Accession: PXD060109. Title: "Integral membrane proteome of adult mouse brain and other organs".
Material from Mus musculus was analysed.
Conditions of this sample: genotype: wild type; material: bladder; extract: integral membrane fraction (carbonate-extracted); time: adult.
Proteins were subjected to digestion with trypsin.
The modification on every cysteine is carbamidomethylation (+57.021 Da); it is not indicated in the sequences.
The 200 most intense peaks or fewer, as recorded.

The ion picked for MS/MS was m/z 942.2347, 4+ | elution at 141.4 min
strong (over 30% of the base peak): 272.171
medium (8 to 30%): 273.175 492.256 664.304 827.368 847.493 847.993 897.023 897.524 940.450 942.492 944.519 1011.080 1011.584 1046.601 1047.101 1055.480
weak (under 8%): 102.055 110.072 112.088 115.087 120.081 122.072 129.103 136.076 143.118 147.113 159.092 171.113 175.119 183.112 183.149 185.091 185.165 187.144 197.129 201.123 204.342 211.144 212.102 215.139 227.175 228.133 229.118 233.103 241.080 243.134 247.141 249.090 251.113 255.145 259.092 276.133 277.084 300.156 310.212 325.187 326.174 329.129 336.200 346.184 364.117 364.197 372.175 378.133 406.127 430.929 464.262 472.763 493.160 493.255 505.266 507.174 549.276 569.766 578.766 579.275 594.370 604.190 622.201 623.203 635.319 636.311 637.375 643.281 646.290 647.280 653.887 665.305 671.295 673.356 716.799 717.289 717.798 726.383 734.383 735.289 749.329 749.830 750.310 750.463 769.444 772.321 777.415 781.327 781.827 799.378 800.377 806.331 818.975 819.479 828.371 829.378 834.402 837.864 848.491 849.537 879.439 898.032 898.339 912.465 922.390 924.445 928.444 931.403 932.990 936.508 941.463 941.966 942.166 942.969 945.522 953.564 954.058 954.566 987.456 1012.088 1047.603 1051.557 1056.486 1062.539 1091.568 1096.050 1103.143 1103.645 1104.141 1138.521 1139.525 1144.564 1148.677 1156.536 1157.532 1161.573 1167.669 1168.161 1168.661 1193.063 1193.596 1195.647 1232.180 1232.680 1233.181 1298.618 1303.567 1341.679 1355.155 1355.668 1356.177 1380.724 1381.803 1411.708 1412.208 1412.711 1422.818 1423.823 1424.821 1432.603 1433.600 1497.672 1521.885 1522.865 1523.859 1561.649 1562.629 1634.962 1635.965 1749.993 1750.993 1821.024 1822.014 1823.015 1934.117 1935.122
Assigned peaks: 175.12 y1; 272.17 y2; 635.32 y5; 734.38 y6; 944.52 y8; 472.76 y8^2+; 1381.80 y12; 769.44 y13^2+; 818.98 y14^2+; 847.49 y15^2+; 897.02 y16^2+; 953.56 y17^2+; 1011.08 y18^2+; 1046.60 y19^2+; 1103.14 y20^2+; 1167.67 y21^2+; 1232.18 y22^2+; 1303.57 b11; 1432.60 b12; 716.80 b12^2+; 1561.65 b13; 781.33 b13^2+; 837.86 b14^2+; 987.46 b17^2+; 1193.06 b21^2+; 1298.62 b23^2+; 1355.16 b24^2+; 1411.71 b25^2+; 255.15 y2-NH3; 643.28 b11-H2O^2+; 772.32 b13-H2O^2+; 922.39 b16-NH3^2+; 183.15 int LP-CO; 187.14 int TI-CO; 197.13 int TI-H2O; 201.12 int ID-CO; 211.14 int LP; 212.10 int PN; 215.14 int TI; 227.18 int IL; 228.13 int NI; 229.12 int ID; 241.08 int EE-H2O; 243.13 int EI; 259.09 int EE; 300.16 int IAD; 310.21 int PLV; 325.19 int PNI; 372.18 int EEI; 673.36 int PLVFTD; 102.06 imm E; 110.07 imm H; 112.09 imm R-NH3; 120.08 imm F; 136.08 imm Y; 273.18 y2 isotope; 781.83 b13^2+ isotope; 819.48 y14^2+ isotope; 847.99 y15^2+ isotope; 848.49 y15^2+ 2nd isotope; 897.52 y16^2+ isotope; 898.03 y16^2+ 2nd isotope; 945.52 y8 isotope; 954.06 y17^2+ isotope; 954.57 y17^2+ 2nd isotope; 1011.58 y18^2+ isotope; 1012.09 y18^2+ 2nd isotope; 1047.10 y19^2+ isotope; 1047.60 y19^2+ 2nd isotope; 1103.65 y20^2+ isotope; 1104.14 y20^2+ 2nd isotope; 1168.16 y21^2+ isotope; 1168.66 y21^2+ 2nd isotope; 1232.68 y22^2+ isotope; 1233.18 y22^2+ 2nd isotope; 1355.67 b24^2+ isotope; 1356.18 b24^2+ 2nd isotope; 1412.21 b25^2+ isotope; 1412.71 b25^2+ 2nd isotope; 1433.60 b12 isotope
Match: (+27.99)-HTIQGDYIDTMEEIADLVGVRPNILPLVFTDPR [50%] or HT(+27.99)IQGDYIDTMEEIADLVGVRPNILPLVFTDPR [20%] or HTIQGDYIDT(+27.99)MEEIADLVGVRPNILPLVFTDPR [15%]
Too few site-determining ions to place the modification firmly.
Protein: Flavin-containing monooxygenase 5 (Fmo5, P97872)
Position in protein: 426-458
Observed mass: 3764.910 Da